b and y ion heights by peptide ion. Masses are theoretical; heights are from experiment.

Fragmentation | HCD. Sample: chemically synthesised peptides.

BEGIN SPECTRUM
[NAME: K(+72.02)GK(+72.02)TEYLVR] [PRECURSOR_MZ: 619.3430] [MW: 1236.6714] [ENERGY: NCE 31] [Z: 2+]
175.119,83 (y1)
258.145,42 (b2)
274.187,40 (y2)
340.192,1 (y5^2)
387.271,23 (y3)
426.211,3 (b6^2)
458.261,91 (b3)
490.774,6 (y7^2)
519.285,5 (y8^2)
532.287,2 (b8^2)
550.335,34 (y4)
559.309,5 (b4)
679.377,35 (y5)
688.351,3 (b5)
780.425,97 (y6)
851.415,8 (b6)
964.499,2 (b7)
980.541,53 (y7)
1037.563,100 (y8)
1063.567,7 (b8)
END SPECTRUM

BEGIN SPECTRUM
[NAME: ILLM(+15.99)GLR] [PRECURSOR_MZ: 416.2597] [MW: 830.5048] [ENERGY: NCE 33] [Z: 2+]
175.119,37 (y1)
227.175,49 (b2)
288.203,5 (y2)
303.176,10 (y5^2)
340.259,2 (b3)
345.224,39 (y3)
359.718,2 (y6^2)
492.260,63 (y4)
605.344,100 (y5)
718.428,45 (y6)
END SPECTRUM

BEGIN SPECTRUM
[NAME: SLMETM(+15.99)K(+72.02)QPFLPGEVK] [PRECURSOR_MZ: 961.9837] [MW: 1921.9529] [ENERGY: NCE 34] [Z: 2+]
147.113,28 (y1)
201.123,19 (b2)
246.181,18 (y2)
332.164,100 (b3)
461.206,63 (b4)
562.254,11 (b5)
1361.713,29 (y11)
1462.761,32 (y12)
1591.804,34 (y13)
END SPECTRUM

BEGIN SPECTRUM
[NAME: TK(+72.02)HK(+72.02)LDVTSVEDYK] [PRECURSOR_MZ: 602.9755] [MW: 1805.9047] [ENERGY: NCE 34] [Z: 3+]
147.113,30 (y1)
302.171,100 (b2)
310.176,61 (y2)
320.177,6 (b4^2)
376.719,2 (b5^2)
425.203,13 (y3)
434.232,47 (b6^2)
439.230,18 (b3)
483.766,5 (b7^2)
534.290,3 (b8^2)
554.246,25 (y4)
639.346,28 (b4)
653.314,25 (y5)
740.346,53 (y6)
752.430,15 (b5)
841.394,58 (y7)
867.457,45 (b6)
940.462,14 (y8)
966.525,9 (b7)
1055.489,9 (y9)
1067.573,3 (b8)
1168.573,3 (y10)
END SPECTRUM

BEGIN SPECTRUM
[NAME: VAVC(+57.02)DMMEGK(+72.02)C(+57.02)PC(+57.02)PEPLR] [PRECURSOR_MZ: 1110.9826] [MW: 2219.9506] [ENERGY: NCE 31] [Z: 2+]
171.113,65 (b2)
175.119,44 (y1)
270.181,39 (b3)
288.203,3 (y2)
385.256,100 (y3)
514.298,6 (y4)
611.351,68 (y5)
676.279,4 (b6)
896.380,3 (y14^2)
993.384,9 (b9)
1285.603,6 (y10)
1414.645,14 (y11)
1545.686,4 (y12)
1791.753,20 (y14)
1951.784,2 (y15)
END SPECTRUM

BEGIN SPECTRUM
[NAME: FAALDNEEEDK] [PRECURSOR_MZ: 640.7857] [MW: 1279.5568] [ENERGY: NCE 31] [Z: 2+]
147.113,11 (y1)
219.113,100 (b2)
262.140,11 (y2)
290.150,46 (b3)
325.137,1 (y5^2)
391.182,6 (y3)
403.234,2 (b4)
496.214,4 (y8^2)
518.261,2 (b5)
520.225,12 (y4)
531.733,1 (y9^2)
649.268,5 (y5)
761.346,2 (b7)
763.310,18 (y6)
878.337,49 (y7)
991.421,33 (y8)
1019.432,1 (b9)
1062.459,55 (y9)
1133.496,14 (y10)
END SPECTRUM

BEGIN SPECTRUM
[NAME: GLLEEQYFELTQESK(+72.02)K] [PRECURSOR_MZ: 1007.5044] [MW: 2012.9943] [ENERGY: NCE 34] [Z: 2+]
147.113,27 (y1)
171.113,43 (b2)
284.197,47 (b3)
347.229,32 (y2)
413.239,15 (b4)
434.261,70 (y3)
563.304,31 (y4)
691.362,40 (y5)
792.410,80 (y6)
905.494,56 (y7)
1034.536,68 (y8)
1181.605,100 (y9)
1344.668,78 (y10)
1472.727,22 (y11)
1601.769,24 (y12)
1730.812,7 (y13)
END SPECTRUM

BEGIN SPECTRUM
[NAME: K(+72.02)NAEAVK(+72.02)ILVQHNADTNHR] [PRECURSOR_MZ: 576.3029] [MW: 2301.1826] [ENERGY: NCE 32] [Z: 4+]
175.119,100 (y1)
258.127,24 (b4^2)
312.178,45 (y2)
315.166,78 (b2)
414.191,6 (y7^2)
443.237,28 (b7^2)
482.721,7 (y8^2)
515.246,19 (b4)
546.750,28 (y9^2)
556.322,27 (b9^2)
572.976,3 (y14^3)
586.283,32 (b5)
596.284,21 (y10^2)
652.826,59 (y11^2)
664.345,11 (b17^3)
685.352,46 (b6)
701.363,12 (y18^3)
709.368,73 (y12^2)
809.426,34 (y13^2)
827.375,22 (y7)
885.468,7 (b7)
964.434,28 (y8)
1092.493,3 (y9)
END SPECTRUM

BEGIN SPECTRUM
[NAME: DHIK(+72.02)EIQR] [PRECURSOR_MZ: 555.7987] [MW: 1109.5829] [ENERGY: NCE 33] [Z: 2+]
175.119,17 (y1)
253.093,100 (b2)
303.178,5 (y2)
348.172,5 (b5^2)
366.177,22 (b3)
373.214,1 (y5^2)
416.262,10 (y3)
429.756,2 (y6^2)
498.285,20 (y7^2)
545.304,20 (y4)
566.293,5 (b4)
695.336,6 (b5)
745.420,80 (y5)
808.420,3 (b6)
858.504,80 (y6)
936.479,1 (b7)
END SPECTRUM

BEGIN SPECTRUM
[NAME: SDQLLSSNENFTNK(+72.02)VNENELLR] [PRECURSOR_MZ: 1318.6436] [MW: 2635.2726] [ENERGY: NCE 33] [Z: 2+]
175.119,100 (y1)
203.066,14 (b2)
331.125,72 (b3)
444.209,29 (b4)
557.293,11 (b5)
644.373,12 (y5)
887.458,30 (y7)
986.527,22 (y8)
END SPECTRUM

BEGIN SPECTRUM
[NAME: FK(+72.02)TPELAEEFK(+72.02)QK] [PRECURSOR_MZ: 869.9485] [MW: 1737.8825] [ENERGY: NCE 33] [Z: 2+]
147.113,18 (y1)
275.171,5 (y2)
348.192,85 (b2)
449.239,53 (b3)
475.287,25 (y3)
494.753,3 (b8^2)
622.356,22 (y4)
645.832,8 (y10^2)
696.356,3 (y11^2)
751.398,19 (y5)
880.441,23 (y6)
951.478,31 (y7)
1064.562,24 (y8)
1193.605,14 (y9)
1290.658,100 (y10)
1391.705,27 (y11)
END SPECTRUM